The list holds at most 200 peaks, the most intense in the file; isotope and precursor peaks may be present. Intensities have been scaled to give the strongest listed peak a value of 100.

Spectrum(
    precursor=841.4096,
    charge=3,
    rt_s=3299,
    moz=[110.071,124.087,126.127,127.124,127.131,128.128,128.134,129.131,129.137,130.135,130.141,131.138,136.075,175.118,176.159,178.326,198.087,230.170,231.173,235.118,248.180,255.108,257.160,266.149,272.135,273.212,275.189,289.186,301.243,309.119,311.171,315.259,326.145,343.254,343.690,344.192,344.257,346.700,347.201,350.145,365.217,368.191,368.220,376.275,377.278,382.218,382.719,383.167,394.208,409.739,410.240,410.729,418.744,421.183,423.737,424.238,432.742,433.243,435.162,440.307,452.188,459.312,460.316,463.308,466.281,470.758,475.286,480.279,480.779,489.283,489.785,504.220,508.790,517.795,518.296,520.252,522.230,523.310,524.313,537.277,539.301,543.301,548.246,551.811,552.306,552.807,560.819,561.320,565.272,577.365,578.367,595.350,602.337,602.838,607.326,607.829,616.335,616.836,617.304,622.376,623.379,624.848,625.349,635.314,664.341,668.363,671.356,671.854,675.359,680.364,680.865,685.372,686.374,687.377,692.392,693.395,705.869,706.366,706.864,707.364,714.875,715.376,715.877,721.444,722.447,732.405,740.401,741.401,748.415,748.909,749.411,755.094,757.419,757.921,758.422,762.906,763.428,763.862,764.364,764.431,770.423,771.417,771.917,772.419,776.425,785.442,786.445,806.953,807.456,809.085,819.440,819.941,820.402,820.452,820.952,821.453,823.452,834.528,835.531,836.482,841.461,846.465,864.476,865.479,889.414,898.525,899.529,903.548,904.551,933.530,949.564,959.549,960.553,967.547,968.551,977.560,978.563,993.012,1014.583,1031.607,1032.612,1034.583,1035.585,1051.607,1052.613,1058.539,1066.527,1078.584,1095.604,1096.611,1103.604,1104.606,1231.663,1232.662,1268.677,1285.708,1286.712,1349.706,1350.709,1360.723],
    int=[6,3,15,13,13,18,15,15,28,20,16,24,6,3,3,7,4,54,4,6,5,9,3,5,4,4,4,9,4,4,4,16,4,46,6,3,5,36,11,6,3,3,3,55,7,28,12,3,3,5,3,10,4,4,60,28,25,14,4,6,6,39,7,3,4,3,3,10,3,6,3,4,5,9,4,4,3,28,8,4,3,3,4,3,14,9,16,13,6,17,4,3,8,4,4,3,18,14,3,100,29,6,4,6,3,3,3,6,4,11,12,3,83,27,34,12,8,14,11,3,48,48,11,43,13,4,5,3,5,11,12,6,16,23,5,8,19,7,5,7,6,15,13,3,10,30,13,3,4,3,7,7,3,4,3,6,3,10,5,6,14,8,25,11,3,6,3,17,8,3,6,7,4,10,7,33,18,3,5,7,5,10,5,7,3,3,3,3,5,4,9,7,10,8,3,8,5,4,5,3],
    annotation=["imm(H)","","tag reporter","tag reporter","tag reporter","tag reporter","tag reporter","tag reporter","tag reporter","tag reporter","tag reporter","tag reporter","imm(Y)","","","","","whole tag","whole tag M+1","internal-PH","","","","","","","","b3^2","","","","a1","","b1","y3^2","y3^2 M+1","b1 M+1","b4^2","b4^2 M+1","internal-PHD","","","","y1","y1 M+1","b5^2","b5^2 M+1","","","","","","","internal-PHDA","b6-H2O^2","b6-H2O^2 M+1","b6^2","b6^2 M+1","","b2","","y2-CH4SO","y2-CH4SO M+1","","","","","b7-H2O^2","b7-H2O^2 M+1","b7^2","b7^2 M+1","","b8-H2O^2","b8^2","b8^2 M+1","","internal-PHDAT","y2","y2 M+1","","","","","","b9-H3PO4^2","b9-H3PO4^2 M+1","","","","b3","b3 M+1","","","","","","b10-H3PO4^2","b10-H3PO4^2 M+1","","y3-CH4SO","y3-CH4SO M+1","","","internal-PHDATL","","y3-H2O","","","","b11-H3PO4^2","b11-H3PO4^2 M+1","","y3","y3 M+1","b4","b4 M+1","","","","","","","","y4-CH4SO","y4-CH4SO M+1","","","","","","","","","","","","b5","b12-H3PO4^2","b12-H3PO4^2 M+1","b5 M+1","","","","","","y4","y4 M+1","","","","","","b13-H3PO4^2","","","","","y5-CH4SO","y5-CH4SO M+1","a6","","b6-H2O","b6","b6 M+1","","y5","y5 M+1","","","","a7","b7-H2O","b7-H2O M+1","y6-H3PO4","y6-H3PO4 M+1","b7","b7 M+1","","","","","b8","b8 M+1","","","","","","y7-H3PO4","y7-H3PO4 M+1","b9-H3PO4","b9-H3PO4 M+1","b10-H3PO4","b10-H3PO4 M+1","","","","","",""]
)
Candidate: (+229.16)-LPHDATLGS(+79.97)QQS(+79.97)LVYM(+15.99)K(+229.16)
Match confidence: 99%
Mods: a TMT 6/10/11-plex tag on the N-terminus, phosphorylation on S9, phosphorylation on S12, oxidation on M16 and a TMT 6/10/11-plex tag on K17
Monoisotopic mass: 2521.2095 Da
Error: -1.0 ppm
Backbone bonds with an ion: 13 of 16
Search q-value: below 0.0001
Measured neutral mass: 2521.207 Da
Order not shown by the fragments: S9-S12

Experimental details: Source species: Mus musculus. Recorded for this sample: strain: C57BL/6J; material: quadriceps muscle; extract: TiO2 phosphopeptide enrichment (acetyl-lysine flow-through); sex: female; mixed groups: young, aged, aged + Corylin, pooled reference. The protease here was trypsin. Acquired on Orbitrap Fusion Lumos.